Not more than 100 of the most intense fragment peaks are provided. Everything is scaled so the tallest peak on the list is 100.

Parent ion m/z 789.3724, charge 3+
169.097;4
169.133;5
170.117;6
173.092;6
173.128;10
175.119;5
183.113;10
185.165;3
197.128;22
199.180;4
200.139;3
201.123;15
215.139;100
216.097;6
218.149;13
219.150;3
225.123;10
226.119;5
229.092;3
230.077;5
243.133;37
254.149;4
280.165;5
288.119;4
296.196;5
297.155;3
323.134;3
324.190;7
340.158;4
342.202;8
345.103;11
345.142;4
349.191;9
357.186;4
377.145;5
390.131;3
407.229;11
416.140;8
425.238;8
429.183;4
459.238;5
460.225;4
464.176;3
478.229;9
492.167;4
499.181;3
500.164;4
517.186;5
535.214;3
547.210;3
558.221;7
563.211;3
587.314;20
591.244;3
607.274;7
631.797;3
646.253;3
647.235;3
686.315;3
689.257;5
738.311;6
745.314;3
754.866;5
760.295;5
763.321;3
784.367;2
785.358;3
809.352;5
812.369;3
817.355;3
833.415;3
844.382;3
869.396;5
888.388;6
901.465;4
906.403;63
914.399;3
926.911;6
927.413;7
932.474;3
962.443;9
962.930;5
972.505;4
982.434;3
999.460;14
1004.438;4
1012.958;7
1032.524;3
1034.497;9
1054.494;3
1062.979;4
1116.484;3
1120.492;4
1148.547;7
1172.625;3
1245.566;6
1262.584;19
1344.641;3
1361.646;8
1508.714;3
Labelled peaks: a2 = 215.139; y8 = 906.403; b2 = 243.133; y11 = 1262.584; y2-NH3 = 201.123; y2 = 218.149; internal DND = 345.103; b2-H2O = 225.123; y9 = 1034.497; y3 = 349.191; y4 = 478.229; y17++ = 962.443; b4-H2O = 425.238; y12 = 1361.646; b3 = 342.202; internal ADND = 416.140; y16++ 13C = 927.413; y18++ = 1012.958; y5 = 607.274; b3-H2O = 324.190; internal PAMEE = 558.221; y10 = 1148.547; y11-NH3 = 1245.566; internal TA = 173.092; y6 = 738.311; y16++ = 926.911; y8-H2O = 888.388; y15++ = 869.396; internal PAMEEM = 689.257; y13++ = 754.866; y7 = 809.352; internal DN = 230.077; internal NDF = 377.145; internal TAD = 288.119; y4-H2O = 460.225; y18-NH3++ = 1004.438; internal PA = 169.097; internal NNK = 357.186; internal MEE = 390.131; y11++ = 631.797; y14++ = 812.369; y12-NH3 = 1344.641; y2-H2O = 200.139; y13 = 1508.714; internal NN = 229.092; y2 13C = 219.150
Top candidate: EIVTADNDFVNNKPAMEEMAK
Assignment confidence: 99%
Modified residues: none; Chemical formula: C100H160N26O36S2; Precursor mass error: +1.0 ppm; Backbone bonds with an ion: 18 of 20

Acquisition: Sample details: organism: human gut metagenome; material: feces. Enzyme used for proteolysis: trypsin. Acquisition was done on Q Exactive HF.